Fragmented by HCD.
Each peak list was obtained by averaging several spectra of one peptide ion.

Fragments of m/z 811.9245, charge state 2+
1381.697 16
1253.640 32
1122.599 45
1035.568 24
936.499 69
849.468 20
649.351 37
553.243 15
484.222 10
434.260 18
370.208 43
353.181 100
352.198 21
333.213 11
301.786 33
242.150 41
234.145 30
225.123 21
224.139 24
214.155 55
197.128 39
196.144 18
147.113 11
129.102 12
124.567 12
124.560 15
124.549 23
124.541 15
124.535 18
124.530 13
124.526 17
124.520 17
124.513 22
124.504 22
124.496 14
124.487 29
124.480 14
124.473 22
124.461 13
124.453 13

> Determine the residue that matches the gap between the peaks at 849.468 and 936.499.
The step is 87.031; serine (S) has residue mass 87.032 and matches it.

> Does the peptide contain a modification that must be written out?
None.

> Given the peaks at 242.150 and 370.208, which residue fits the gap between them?
The difference is 128.058, which corresponds to glutamine (Q), residue mass 128.059.

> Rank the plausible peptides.
QLQMSVSSISQTVSK
Conf.: secure, 99%

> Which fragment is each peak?
y1 147.113
y2 234.145
y3 333.213
y4 434.260
y6 649.351
y8 849.468
y9 936.499
y10 1035.568
y11 1122.599
y12 1253.640
y13 1381.697
b2 242.150
b3 370.208
y1-H2O 129.102
b2-H2O 224.139
b2-NH3 225.123
b3-H2O 352.198
b3-NH3 353.181
b4-NH3 484.222
a2 214.155

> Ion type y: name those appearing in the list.
y1, y2, y3, y4, y6, y8, y9, y10, y11, y12 and y13.

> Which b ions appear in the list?
b2 and b3.

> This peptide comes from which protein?
HTH-type transcriptional activator AaeR (aaeR, P67662), residues 25 to 39.

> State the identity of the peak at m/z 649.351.
That's y6 at m/z 649.351, in other words the last 6 residues (SQTVSK), charge 1+.